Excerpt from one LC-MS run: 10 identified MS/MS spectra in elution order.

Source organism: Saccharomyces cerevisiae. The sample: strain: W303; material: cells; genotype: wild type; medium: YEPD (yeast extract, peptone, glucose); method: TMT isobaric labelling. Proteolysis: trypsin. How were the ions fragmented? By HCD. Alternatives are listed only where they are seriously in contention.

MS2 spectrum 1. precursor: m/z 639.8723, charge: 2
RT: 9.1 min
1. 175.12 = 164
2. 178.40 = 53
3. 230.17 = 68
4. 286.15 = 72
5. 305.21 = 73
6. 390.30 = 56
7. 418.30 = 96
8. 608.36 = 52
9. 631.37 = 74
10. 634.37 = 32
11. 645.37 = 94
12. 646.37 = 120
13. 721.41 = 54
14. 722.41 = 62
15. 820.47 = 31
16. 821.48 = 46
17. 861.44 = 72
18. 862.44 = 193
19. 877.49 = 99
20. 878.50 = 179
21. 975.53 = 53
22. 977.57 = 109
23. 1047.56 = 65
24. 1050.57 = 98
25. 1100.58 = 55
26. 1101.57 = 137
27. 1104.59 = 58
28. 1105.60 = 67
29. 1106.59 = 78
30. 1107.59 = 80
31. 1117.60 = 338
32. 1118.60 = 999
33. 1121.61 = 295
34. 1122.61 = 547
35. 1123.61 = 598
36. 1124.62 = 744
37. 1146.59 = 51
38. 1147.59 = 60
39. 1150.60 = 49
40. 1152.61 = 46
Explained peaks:
- y1, 175.12
- y2-NH3, 286.15
- intact tag, 305.21
- a1, 390.30
- b1, 418.30
- b3, 634.37
- y6, 645.37
- b4, 721.41
- b5, 820.47
- y8, 861.44
- b6, 877.49
Best match: (+304.21)-ISESVGVQR, 90%
Error: +2.8 ppm
Order not shown by the fragments: S2-E3, V7-Q8

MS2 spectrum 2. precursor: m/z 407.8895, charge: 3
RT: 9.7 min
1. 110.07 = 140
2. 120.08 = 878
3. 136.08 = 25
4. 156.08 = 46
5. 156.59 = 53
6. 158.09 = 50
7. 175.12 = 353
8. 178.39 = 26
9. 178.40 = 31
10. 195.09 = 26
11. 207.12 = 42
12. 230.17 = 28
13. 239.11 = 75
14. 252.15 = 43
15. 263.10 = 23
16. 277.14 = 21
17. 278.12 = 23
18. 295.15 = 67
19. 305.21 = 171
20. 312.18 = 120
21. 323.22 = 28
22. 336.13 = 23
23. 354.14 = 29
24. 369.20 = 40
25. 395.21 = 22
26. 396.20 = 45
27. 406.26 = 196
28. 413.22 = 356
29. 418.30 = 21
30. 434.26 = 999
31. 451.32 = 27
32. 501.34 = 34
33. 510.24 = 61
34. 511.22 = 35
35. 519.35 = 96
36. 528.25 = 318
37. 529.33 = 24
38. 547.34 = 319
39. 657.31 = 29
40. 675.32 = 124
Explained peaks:
- immonium H, 110.07
- immonium F, 120.08
- y2(2+), 156.59
- y1-NH3, 158.09
- y1, 175.12
- y3(2+), 207.12
- internal TH, 239.11
- internal FD, 263.10
- y2-NH3, 295.15
- intact tag, 305.21
- y2, 312.18
- internal DTH-H2O, 336.13
- internal DTH, 354.14
- y3-H2O, 395.21
- y3-NH3, 396.20
- a1, 406.26
- y3, 413.22
- b1, 434.26
- y4-H2O, 510.24
- y4-NH3, 511.22
- a2, 519.35
- y4, 528.25
- b2-H2O, 529.33
- b2, 547.34
- y5-H2O, 657.31
- y5, 675.32
Best match: (+304.21)-ELFDTHR, 99%
Error: -0.6 ppm
Order not shown by the fragments: none

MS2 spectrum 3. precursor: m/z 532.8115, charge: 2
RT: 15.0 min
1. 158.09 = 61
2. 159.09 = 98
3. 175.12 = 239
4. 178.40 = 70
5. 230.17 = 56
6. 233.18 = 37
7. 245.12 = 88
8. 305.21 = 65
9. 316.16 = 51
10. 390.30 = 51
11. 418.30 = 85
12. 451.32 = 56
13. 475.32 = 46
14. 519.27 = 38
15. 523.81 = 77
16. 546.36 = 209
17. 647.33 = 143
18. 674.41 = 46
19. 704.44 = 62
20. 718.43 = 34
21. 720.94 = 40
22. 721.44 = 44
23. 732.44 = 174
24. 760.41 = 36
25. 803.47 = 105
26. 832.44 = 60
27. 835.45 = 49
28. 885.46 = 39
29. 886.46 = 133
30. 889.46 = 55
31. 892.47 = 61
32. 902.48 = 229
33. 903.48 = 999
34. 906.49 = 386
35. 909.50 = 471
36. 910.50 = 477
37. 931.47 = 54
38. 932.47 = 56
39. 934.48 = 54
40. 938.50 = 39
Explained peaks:
- y1-NH3, 158.09
- immonium W, 159.09
- y1, 175.12
- y2-NH3, 245.12
- intact tag, 305.21
- y3-NH3, 316.16
- a1, 390.30
- b1, 418.30
- b2, 475.32
- y4, 519.27
- precursor-H2O(2+), 523.81
- b3, 546.36
- y6, 647.33
- a4, 704.44
- b4, 732.44
- b5, 803.47
Best match: (+304.21)-IGAWASR, 99%
Error: -1.4 ppm
Order not shown by the fragments: none

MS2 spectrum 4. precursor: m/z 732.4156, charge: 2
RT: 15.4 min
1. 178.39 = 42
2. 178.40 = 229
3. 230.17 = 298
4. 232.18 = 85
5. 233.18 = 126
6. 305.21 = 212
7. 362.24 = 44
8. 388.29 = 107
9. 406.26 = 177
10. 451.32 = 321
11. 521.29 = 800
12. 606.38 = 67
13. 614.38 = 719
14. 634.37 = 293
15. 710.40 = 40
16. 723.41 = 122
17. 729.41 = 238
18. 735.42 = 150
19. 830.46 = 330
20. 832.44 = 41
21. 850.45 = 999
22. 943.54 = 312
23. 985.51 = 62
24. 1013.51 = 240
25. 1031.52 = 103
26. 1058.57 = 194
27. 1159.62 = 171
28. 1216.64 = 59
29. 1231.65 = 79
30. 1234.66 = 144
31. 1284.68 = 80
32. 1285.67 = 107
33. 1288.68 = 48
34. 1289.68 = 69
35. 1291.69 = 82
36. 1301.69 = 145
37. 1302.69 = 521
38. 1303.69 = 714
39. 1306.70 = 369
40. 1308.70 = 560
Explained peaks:
- intact tag, 305.21
- b1, 406.26
- y1, 451.32
- b2, 521.29
- a3, 606.38
- y2, 614.38
- b3, 634.37
- precursor-H2O(2+), 723.41
- y3, 729.41
- b4, 735.42
- y4, 830.46
- b5-H2O, 832.44
- b5, 850.45
- y5, 943.54
- a6, 985.51
- b6, 1013.51
- y6, 1058.57
Best match: (+304.21)-TDITDYK(+304.21), 99%
Error: +0.1 ppm
Order not shown by the fragments: none

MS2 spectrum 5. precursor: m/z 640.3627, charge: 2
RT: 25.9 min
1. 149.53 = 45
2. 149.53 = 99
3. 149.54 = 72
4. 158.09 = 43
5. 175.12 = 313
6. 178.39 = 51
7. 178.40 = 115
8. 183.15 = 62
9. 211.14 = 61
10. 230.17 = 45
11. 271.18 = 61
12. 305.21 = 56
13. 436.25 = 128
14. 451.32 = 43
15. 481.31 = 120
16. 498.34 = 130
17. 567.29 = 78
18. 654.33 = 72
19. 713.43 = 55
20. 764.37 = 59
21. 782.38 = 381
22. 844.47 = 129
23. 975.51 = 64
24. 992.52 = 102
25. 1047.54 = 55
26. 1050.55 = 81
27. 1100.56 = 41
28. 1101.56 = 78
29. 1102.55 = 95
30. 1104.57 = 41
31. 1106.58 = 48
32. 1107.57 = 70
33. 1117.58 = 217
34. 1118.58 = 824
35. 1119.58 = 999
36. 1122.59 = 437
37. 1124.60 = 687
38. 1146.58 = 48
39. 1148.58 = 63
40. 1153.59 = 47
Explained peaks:
- y1-NH3, 158.09
- y1, 175.12
- y2-NH3, 271.18
- intact tag, 305.21
- b1, 436.25
- y4-NH3, 481.31
- y4, 498.34
- b2, 567.29
- b3, 654.33
- y6, 713.43
- b4-H2O, 764.37
- b4, 782.38
- y7, 844.47
- b6, 992.52
Best match: (+304.21)-MMSQPLLR, 99%
Error: -0.3 ppm
Order not shown by the fragments: P5-L6

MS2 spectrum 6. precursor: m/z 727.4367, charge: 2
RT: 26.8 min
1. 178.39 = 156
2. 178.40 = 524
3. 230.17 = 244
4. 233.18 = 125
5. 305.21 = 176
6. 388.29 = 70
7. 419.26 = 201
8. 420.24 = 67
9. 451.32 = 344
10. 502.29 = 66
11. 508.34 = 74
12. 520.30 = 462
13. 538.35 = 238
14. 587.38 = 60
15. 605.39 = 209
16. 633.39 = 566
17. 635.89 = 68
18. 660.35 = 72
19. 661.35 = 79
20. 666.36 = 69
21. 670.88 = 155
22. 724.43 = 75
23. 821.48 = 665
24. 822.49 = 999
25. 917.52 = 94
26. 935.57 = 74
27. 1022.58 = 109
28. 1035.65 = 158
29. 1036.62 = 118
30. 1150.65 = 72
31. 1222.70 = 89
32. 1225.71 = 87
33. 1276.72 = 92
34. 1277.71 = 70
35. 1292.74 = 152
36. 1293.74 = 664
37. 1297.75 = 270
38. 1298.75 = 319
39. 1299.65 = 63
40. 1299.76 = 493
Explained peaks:
- intact tag, 305.21
- b1, 419.26
- y1, 451.32
- b2-H2O, 502.29
- b2, 520.30
- y2, 538.35
- a3, 605.39
- b3, 633.39
- y3, 724.43
- y4, 821.48
Best match: (+304.21)-NTLPWSK(+304.21), 98%
Error: +0.2 ppm
Order not shown by the fragments: none

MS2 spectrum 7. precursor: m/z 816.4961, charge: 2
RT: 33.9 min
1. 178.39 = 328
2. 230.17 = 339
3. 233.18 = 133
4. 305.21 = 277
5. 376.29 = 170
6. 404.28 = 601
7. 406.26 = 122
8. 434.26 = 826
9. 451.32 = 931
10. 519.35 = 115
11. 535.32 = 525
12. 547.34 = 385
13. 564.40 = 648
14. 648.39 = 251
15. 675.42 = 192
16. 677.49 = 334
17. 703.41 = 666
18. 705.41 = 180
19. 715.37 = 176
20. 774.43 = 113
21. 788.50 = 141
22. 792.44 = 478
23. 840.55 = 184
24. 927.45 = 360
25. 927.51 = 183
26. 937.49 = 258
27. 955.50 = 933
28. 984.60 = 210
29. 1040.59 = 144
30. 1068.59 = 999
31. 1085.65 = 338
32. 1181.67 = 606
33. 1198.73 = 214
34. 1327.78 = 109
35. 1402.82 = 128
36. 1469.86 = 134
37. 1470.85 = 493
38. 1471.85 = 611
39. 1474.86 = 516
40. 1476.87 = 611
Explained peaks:
- intact tag, 305.21
- a1, 406.26
- b1, 434.26
- y1, 451.32
- a2, 519.35
- b2, 547.34
- y2, 564.40
- b3, 648.39
- y3, 677.49
- b4, 705.41
- b5-H2O, 774.43
- b5, 792.44
- y4, 840.55
- a6, 927.51
- b6-H2O, 937.49
- b6, 955.50
- y6, 984.60
- a7, 1040.59
- b7, 1068.59
- y7, 1085.65
- b8, 1181.67
- y8, 1198.73
Best match: (+304.21)-EITGSYIIK(+304.21), 99%
Error: -0.9 ppm
Order not shown by the fragments: none

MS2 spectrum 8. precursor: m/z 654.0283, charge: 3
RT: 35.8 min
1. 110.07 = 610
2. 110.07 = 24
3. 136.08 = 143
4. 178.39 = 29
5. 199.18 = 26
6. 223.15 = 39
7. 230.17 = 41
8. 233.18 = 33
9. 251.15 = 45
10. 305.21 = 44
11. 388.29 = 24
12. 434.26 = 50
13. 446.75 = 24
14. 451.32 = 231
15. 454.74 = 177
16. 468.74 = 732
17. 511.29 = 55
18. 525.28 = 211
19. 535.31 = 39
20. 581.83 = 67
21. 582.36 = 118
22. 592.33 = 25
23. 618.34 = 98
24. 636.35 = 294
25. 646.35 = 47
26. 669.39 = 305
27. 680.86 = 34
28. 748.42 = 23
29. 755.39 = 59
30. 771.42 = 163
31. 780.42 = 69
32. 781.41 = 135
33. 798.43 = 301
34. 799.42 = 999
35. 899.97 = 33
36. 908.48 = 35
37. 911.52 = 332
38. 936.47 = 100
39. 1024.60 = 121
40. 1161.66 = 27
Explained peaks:
- immonium H, 110.07
- immonium Y, 136.08
- internal HL-CO, 223.15
- internal HL, 251.15
- intact tag, 305.21
- b1, 434.26
- y1, 451.32
- b5(2+), 468.74
- b6(2+), 525.28
- b2, 535.31
- b7(2+), 581.83
- y2, 582.36
- b3-H2O, 618.34
- b3, 636.35
- b8(2+), 646.35
- y3, 669.39
- b9-H2O(2+), 680.86
- b10(2+), 755.39
- a4, 771.42
- y4-H2O, 780.42
- b4-H2O, 781.41
- y4, 798.43
- b4, 799.42
- a5, 908.48
- y5, 911.52
- b5, 936.47
- y6, 1024.60
- y7, 1161.66
Best match: (+304.21)-ETTYHLLESMK(+304.21), 99%
Error: -0.1 ppm
Order not shown by the fragments: none

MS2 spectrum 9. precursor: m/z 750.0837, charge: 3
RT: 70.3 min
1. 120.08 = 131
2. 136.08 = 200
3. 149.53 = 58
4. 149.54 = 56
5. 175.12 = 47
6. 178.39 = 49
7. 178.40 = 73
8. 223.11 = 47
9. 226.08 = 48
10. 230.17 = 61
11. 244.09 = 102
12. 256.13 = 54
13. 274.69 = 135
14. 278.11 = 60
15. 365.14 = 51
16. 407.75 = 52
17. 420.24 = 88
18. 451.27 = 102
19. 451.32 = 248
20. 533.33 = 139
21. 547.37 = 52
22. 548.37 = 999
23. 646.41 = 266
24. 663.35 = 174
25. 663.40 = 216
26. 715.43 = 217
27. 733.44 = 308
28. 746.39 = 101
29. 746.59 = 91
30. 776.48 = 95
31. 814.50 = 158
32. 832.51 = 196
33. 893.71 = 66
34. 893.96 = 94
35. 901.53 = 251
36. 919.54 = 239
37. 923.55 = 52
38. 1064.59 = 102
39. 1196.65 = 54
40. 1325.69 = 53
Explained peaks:
- immonium F, 120.08
- immonium Y, 136.08
- internal NE-H2O, 226.08
- internal NE, 244.09
- y2(2+), 274.69
- internal YN, 278.11
- internal SYN, 365.14
- b1, 420.24
- y1, 451.32
- b2, 533.33
- y2, 548.37
- b3, 646.41
- y3, 663.40
- b4-H2O, 715.43
- b4, 733.44
- y4, 776.48
- b5-H2O, 814.50
- b5, 832.51
- b6-H2O, 901.53
- b6, 919.54
- y5, 923.55
- b7-H2O, 1064.59
- b8, 1196.65
- b9, 1325.69
Best match: (+304.21)-DLLSVSYNEFIDPK(+304.21), 99%
Error: +0.4 ppm
Order not shown by the fragments: Y7-N8

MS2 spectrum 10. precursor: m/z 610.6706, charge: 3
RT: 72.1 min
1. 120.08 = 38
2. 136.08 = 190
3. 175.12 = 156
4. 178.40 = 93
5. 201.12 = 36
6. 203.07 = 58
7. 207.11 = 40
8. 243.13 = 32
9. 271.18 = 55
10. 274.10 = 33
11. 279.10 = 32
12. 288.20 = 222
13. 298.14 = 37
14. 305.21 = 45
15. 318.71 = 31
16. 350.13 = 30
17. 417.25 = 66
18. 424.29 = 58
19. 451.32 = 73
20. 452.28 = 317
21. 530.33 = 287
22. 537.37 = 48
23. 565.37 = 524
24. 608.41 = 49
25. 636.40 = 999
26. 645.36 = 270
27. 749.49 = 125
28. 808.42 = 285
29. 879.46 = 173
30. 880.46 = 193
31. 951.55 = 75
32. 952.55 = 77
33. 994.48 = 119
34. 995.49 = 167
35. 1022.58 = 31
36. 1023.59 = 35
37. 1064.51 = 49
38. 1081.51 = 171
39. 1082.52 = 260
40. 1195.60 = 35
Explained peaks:
- immonium F, 120.08
- immonium Y, 136.08
- y1, 175.12
- internal LS, 201.12
- internal SD, 203.07
- internal LE, 243.13
- y2-NH3, 271.18
- internal SDA, 274.10
- internal YD, 279.10
- y2, 288.20
- intact tag, 305.21
- internal DAY, 350.13
- y3, 417.25
- a1, 424.29
- b1, 452.28
- y4, 530.33
- a2, 537.37
- b2, 565.37
- a3, 608.41
- b3, 636.40
- y5, 645.36
- b4, 749.49
- y6, 808.42
- y7, 879.46
- y7 iso1, 880.46
- b6, 951.55
- b6 iso1, 952.55
- y8, 994.48
- b7, 1022.58
- b7 iso1, 1023.59
- y9, 1081.51
Best match: (+304.21)-FLALSDAYDLELR, 99%
Error: +0.2 ppm
Order not shown by the fragments: none